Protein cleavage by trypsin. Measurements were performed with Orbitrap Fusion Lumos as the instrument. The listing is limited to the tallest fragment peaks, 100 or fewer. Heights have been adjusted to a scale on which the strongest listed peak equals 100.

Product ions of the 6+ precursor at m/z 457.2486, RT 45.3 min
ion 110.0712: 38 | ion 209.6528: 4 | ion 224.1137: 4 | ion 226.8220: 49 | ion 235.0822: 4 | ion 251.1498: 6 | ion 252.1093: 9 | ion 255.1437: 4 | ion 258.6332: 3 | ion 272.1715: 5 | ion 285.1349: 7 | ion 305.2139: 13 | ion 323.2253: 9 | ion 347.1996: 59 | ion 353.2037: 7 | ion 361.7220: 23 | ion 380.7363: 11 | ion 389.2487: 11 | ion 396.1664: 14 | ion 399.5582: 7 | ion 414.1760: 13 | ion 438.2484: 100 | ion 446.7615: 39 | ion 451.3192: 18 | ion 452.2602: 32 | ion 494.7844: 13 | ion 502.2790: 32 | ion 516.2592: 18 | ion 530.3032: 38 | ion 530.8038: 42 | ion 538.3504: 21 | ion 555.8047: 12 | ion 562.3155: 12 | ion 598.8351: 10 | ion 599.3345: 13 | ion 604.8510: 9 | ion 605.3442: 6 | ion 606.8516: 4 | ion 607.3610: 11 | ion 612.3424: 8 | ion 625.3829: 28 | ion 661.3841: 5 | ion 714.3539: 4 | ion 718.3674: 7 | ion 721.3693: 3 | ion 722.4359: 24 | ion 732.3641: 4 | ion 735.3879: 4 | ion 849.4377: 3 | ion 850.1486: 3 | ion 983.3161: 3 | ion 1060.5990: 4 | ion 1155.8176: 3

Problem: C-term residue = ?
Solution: It is lysine (K).

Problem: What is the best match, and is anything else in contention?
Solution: [TMTpro]-IREGDQVEFHLHNHPSSK[TMTpro] (99%)

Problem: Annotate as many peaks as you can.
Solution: 110.0712 imm. H, 305.2139 tag ion, 361.7220 y4++, 380.7363 b4++, 396.1664 int(EFH-H2O), 414.1760 int(EFH), 438.2484 b5++, 451.3192 y1+, 502.2790 b6++, 538.3504 y2+, 555.8047 y7++, 612.3424 y8++, 625.3829 y3+, 722.4359 y4+

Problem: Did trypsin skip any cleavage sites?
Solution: Number missed: 1, directly after R2.